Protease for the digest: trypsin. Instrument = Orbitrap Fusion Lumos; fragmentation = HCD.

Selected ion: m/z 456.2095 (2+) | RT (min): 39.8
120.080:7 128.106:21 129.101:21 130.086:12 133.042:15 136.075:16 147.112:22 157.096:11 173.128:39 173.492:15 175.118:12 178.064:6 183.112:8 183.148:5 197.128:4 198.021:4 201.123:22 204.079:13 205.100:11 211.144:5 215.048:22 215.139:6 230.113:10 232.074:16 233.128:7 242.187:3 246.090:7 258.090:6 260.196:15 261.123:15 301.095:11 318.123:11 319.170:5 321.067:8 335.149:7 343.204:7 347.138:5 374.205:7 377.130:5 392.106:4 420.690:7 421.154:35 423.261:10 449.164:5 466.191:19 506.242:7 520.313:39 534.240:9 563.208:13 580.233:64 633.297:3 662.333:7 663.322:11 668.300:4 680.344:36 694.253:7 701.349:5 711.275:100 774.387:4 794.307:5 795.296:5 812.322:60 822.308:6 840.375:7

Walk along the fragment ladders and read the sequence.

The precursor m/z of 456.2095 at charge 2+ translates to a neutral mass of 910.404 Da.

y series read C-terminus first; origin at water plus a proton (19.018):
y1 147.112: +128.094 = K
y2 260.196: +113.084 = L/I
y3 423.261: +163.065 = Y
y4 520.313: +97.052 = P
y5 680.344: +160.031 = C(+57.02)
y6 840.375: +160.031 = C(+57.02)
MH+ exceeds the last y ion by 71.04, corresponding to A

Reading from the N-terminal end, the b series starts at a proton (1.007):
b2 232.074: +231.067 = possibly A + C(+57.02)
b3 392.106: +160.032 = C(+57.02)

So the match is AC(+57.02)C(+57.02)PYLK, and its mass works out to 910.404 Da. The steps do not tell L from I, so the letters chosen there are not shown by the ladders.

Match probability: 99%
Assignments:
mz,ion
520.31,y_4
680.34,y_5
421.15,int. C(+57.02)PY
147.11,y_1
129.10,y_1-H2O
232.07,b_2
136.08,Imm-Y
133.04,Imm-C(cam)
260.20,y_2
204.08,a_2
130.09,y_1-NH3
663.32,y_5-NH3
423.26,y_3
534.24,int. C(+57.02)PYL
420.69,y_6++
374.21,int. PYL
840.38,y_6
392.11,b_3
242.19,y_2-H2O